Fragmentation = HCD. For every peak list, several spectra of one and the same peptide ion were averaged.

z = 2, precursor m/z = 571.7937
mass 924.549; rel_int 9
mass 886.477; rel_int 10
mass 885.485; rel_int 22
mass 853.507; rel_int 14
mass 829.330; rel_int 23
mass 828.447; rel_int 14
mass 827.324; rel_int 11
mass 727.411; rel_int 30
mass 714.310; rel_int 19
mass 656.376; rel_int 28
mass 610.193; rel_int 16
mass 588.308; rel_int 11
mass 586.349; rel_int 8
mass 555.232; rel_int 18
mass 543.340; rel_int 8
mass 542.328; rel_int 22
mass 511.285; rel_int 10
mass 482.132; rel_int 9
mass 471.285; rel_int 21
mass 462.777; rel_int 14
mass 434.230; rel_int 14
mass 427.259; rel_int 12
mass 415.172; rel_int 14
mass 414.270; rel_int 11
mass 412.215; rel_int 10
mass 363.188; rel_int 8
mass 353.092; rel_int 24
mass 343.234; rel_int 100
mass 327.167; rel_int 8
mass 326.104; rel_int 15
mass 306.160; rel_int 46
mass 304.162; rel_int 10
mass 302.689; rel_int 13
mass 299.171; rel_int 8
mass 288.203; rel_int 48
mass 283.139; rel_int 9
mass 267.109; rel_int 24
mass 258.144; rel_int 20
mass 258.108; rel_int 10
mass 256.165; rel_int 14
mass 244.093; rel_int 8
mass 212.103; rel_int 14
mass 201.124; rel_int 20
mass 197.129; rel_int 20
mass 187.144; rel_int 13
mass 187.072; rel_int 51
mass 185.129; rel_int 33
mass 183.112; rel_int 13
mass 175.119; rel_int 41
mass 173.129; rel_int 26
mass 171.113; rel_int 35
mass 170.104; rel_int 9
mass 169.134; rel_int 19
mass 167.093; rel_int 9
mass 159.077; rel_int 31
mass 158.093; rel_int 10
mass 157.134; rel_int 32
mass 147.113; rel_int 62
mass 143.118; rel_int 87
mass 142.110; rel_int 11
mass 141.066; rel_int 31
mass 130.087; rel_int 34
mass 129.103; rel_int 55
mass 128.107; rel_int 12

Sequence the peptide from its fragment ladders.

In neutral form, the 2+ precursor at m/z 571.7937 has a mass of 1141.573 Da.

y series, C-terminal end first, starting from the mass of water plus a proton (19.018):
y1 147.113: +128.095 = K
y3 343.234: +196.121 = maybe P + V; order not shown
y4 414.270: +71.036 = A
y5 471.285: +57.015 = G
y6 542.328: +71.043 = A
y7 656.376: +114.048 = N
y8 727.411: +71.035 = A
y9 828.447: +101.036 = T
y10 885.485: +57.038 = G
Gap from the last y ion to MH+: 257.10 = maybe E + Q; order not shown

From the N-terminus, the b series, with one proton (1.007) as its origin:
b(n) 187.072: +186.065 = maybe W, or A + D, or E + G; order not shown
b(n) 258.108: +71.036 = A

These singly charged ions give only part of the sequence: {186.065}AGTANAGA{196.121}K.

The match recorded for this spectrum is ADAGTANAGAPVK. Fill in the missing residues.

186.065: AD, 186.064 by calculation
196.121: PV, 196.121 by calculation
Calculated mass 1141.573 Da; observed 1141.573 Da.

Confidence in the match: 99%
What each peak is: 147.113: y1, 343.234: y3, 414.270: y4, 471.285: y5, 542.328: y6, 656.376: y7, 727.411: y8, 828.447: y9, 885.485: y10, 187.072: b2, 258.108: b3, 129.103: y1-H2O, 130.087: y1-NH3, 434.230: y10-H2O^2, 159.077: a2, 244.093: internal DAG, 543.340: y6 iso1, 886.477: y10 iso1